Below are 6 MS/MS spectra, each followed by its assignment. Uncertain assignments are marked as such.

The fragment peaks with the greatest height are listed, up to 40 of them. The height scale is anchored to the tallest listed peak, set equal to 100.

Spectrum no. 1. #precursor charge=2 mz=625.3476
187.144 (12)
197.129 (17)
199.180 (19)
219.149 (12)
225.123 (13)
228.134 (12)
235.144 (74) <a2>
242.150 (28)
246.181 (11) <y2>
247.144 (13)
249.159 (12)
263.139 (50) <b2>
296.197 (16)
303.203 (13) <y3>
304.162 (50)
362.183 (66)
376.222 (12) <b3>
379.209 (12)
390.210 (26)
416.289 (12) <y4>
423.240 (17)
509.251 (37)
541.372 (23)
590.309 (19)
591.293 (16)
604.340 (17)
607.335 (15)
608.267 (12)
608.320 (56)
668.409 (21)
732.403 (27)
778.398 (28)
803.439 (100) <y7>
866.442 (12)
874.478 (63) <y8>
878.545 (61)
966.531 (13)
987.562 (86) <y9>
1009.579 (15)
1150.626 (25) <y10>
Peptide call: VYLANWSLGVK (prob. 0.99)

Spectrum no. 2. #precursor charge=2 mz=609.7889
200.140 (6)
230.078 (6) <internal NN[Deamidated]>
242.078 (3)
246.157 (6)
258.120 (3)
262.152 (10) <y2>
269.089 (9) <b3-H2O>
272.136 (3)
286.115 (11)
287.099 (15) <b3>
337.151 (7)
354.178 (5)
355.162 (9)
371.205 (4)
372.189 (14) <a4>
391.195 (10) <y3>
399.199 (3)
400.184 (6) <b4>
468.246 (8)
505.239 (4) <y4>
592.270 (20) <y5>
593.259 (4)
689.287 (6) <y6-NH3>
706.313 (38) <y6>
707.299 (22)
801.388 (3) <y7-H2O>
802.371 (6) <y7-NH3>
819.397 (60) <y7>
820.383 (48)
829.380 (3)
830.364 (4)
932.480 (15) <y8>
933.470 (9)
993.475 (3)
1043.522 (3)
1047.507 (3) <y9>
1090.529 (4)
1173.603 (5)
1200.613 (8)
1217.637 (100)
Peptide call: GNN[Deamidated]ILNSNESR (prob. 0.75) / GN[Deamidated]NILNSNESR (prob. 0.25)
The peaks do not settle the modification site.

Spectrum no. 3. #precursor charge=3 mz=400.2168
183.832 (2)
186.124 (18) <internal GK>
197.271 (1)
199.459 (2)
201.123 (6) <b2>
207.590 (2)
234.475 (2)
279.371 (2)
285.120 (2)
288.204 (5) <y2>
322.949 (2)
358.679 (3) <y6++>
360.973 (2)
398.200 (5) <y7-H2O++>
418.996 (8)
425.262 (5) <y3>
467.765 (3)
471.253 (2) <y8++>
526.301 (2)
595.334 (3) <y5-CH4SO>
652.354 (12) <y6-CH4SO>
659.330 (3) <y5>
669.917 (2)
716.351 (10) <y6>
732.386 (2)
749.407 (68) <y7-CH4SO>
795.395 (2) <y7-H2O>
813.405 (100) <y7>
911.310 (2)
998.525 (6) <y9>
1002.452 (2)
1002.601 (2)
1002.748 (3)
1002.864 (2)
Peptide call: SLGKPGSM[Oxidation]HLR (prob. 0.99)

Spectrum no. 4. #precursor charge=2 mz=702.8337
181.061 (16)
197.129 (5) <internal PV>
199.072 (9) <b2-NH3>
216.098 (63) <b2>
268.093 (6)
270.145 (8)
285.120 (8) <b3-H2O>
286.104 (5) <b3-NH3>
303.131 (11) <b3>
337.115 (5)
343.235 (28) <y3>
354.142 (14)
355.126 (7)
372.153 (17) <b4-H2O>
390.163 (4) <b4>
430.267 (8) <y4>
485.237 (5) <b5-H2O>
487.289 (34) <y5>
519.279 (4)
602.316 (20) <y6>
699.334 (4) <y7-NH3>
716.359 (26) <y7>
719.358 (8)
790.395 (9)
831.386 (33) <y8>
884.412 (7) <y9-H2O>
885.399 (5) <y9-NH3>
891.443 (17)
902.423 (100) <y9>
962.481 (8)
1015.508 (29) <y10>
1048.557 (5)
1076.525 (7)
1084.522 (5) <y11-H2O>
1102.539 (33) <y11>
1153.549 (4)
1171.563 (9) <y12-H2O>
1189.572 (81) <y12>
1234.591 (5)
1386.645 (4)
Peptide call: SQSSIADNN[Deamidated]GSPVK (prob. 0.98)

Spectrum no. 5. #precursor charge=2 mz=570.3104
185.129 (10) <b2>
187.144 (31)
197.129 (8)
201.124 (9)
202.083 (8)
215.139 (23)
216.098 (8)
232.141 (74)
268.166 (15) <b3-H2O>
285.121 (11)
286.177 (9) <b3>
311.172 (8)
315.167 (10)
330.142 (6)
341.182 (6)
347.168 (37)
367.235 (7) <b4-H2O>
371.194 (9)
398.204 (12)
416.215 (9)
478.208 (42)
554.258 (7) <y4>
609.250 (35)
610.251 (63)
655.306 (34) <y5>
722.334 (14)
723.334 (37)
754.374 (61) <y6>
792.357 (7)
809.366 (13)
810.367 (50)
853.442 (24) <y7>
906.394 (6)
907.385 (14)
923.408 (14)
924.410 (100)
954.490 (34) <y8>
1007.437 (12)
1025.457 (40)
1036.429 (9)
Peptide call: ALTVVTSYER via the M+1 peak (prob. 0.99)

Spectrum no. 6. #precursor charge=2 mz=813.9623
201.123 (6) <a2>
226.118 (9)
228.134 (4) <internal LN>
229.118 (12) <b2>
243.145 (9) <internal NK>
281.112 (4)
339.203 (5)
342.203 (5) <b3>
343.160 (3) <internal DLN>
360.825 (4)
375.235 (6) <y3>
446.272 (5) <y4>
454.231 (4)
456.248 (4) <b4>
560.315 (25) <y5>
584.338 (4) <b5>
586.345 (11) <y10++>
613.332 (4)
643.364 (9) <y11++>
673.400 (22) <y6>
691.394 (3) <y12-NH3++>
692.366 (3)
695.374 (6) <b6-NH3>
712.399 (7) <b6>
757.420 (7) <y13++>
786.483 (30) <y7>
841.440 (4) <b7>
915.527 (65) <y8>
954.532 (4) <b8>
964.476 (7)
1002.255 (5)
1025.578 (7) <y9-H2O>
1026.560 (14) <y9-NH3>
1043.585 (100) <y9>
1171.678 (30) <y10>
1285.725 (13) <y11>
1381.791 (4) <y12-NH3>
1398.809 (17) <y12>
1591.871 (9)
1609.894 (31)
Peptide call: LDLNKQELINASIR (prob. 0.99)

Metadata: Species: Saccharomyces cerevisiae. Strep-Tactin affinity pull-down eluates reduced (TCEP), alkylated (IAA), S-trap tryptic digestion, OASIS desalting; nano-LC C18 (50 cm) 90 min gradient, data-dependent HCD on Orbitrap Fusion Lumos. Protease: trypsin. Instrument = Orbitrap Fusion Lumos. Processing: isotope clusters collapsed and converted to charge 1; other peaks left as measured.